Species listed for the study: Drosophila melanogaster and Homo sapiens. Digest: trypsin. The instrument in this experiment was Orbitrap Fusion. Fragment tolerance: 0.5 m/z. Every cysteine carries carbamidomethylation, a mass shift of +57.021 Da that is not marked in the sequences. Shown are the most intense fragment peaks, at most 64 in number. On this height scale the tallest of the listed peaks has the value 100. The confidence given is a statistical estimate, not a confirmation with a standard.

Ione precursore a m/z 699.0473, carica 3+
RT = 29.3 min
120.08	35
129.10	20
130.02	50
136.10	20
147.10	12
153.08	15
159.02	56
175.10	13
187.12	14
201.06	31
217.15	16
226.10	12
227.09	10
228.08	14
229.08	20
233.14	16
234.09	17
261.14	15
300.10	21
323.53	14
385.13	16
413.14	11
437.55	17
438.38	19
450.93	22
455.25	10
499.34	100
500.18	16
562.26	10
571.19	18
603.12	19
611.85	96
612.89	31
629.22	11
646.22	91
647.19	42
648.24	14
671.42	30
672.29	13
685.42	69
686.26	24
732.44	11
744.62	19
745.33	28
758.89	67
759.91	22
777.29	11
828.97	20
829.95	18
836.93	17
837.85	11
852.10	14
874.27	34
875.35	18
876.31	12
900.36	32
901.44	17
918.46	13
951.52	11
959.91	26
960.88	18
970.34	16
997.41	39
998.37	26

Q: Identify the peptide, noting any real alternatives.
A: AGVNISVVTGSLPPAAVQQMR (99%)

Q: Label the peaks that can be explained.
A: 129.10 [b2], 175.10 [y1], 228.08 [b3], 450.93 [y8(2+)], 455.25 [b5], 499.34 [y9(2+)], 562.26 [y4], 732.44 [y6], 777.29 [y15(2+)], 900.36 [y8], 901.44 [y8 isotope], 997.41 [y9], 998.37 [y9 isotope]